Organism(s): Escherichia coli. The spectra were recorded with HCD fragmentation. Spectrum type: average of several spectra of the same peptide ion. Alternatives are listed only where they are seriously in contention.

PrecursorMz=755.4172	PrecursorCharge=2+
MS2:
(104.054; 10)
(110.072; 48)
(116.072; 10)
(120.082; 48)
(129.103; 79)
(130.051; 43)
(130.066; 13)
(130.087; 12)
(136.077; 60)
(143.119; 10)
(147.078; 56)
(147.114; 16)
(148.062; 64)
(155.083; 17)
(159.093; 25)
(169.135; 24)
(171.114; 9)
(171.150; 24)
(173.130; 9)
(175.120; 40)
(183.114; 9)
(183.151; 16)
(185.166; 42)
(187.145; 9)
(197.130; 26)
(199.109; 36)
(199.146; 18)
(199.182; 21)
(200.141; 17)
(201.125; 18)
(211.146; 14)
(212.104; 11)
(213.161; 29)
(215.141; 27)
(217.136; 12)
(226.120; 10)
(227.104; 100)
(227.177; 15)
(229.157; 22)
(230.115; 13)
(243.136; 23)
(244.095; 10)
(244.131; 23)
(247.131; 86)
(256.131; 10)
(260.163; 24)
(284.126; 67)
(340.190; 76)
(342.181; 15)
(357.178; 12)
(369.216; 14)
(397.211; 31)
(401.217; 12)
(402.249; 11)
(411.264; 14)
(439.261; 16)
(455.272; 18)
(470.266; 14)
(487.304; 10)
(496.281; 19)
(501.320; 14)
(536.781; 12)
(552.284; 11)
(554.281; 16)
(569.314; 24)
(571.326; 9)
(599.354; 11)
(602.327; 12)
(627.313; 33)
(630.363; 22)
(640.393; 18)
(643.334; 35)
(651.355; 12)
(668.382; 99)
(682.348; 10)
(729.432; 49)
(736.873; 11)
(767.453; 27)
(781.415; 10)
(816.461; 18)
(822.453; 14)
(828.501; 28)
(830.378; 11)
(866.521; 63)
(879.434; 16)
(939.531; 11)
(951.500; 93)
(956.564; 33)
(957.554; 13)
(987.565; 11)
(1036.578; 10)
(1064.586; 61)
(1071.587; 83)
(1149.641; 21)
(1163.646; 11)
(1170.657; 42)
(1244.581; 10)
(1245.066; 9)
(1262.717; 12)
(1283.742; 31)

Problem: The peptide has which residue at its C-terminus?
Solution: Arginine, i.e. R.

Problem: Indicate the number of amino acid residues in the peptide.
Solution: Residues: 13.

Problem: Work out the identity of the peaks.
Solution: y1 +R (175.12) | y3 +VQ (402.25) | y4 +V (501.32) | y5 +E (630.36) | y6 +V (729.43) | y7 +V (828.50) | y8 +Q (956.56) | y9 +D (1071.59) | y10 +V (1170.66) | y11 +L (1283.74) | b2 +PE (227.10) | b3 +L (340.19) | b4 +V (439.26) | b5 +D (554.28) | b6 +Q (682.35) | b7 +V (781.42) | y8-NH3 (939.53) | y8-NH3(2+) (470.27) | a2 (199.11) | a4 (411.26) | y8 isotope (957.55)

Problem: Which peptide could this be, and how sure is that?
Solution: PELVDQVVEVVQR
How sure: 99%